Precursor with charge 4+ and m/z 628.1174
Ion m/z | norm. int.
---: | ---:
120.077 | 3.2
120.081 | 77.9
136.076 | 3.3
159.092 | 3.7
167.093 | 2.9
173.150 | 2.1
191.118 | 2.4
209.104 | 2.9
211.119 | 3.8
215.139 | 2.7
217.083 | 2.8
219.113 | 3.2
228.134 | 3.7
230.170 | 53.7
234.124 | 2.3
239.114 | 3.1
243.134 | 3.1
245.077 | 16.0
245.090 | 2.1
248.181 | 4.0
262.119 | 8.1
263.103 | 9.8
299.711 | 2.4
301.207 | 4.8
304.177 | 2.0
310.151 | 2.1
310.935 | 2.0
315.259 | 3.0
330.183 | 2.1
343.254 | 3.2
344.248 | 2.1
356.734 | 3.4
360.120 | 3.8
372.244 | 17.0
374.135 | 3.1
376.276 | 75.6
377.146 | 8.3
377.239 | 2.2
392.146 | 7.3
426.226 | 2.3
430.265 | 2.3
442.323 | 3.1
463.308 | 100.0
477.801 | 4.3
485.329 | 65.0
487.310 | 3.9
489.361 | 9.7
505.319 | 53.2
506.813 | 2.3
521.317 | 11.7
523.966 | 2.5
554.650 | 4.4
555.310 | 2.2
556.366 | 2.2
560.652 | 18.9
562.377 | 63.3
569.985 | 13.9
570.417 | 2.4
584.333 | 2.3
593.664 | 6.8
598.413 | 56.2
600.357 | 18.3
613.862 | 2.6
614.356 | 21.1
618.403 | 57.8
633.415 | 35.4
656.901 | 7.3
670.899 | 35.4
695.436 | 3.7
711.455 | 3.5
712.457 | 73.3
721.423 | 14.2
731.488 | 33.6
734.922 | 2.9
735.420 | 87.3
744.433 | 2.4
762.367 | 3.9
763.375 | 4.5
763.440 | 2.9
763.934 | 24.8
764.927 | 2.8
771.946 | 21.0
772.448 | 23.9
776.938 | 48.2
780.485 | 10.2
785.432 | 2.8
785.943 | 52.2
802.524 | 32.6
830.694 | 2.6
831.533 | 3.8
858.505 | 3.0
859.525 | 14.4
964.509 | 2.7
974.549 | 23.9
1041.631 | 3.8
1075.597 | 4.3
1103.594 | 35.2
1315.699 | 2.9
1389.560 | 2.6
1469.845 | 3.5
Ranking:
* (tmt)-LVNRIESWLETHALLEK(tmt) (confidence 0.99)
Modified residues: a TMT 6/10/11-plex tag on the N-terminus and a TMT 6/10/11-plex tag on K17
Monoisotopic mass: 2508.4470 Da
Mass error: -2.6 ppm
Explained intensity: 43%
Backbone bonds with an ion: 15 of 16
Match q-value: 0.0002
Protein: (E3-independent) E2 ubiquitin-conjugating enzyme (UBE2O, Q9C0C9)
Protein positions: 1138-1154
Neutral mass: 2508.440 Da
Fragment matches:
* 376.276 = y(1)
* 505.319 = y(2)
* 618.403 = y(3)
* 731.488 = y(4)
* 802.524 = y(5)
* 734.922 = y(10) 2+
* 343.254 = b(1)
* 442.323 = b(2)
* 556.366 = b(3)
* 356.734 = b(4) 2+
* 477.801 = b(6) 2+
* 1041.631 = b(7)
* 521.317 = b(7) 2+
* 614.356 = b(8) 2+
* 670.899 = b(9) 2+
* 1469.845 = b(10)
* 735.420 = b(10) 2+
* 785.943 = b(11) 2+
* 569.985 = b(12) 3+
* 593.664 = b(13) 3+
* 487.310 = y(2)-H2O
* 1075.597 = y(16)-NH3 2+
* 695.436 = b(4)-NH3
* 776.938 = b(11)-H2O 2+
* 315.259 = a(1)
* 209.104 = HA internal
* 211.119 = TH-CO internal
* 215.139 = IE-CO internal
* 217.083 = ES internal
* 239.114 = TH internal
* 243.134 = IE internal
* 310.151 = THA internal
* 159.092 = immonium W
* 230.170 = whole tag

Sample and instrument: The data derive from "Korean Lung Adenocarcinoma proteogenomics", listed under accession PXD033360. The sample was sourced from Homo sapiens. Protein cleavage by trypsin. Tandem mass spectra were obtained on Q Exactive by means of HCD fragmentation.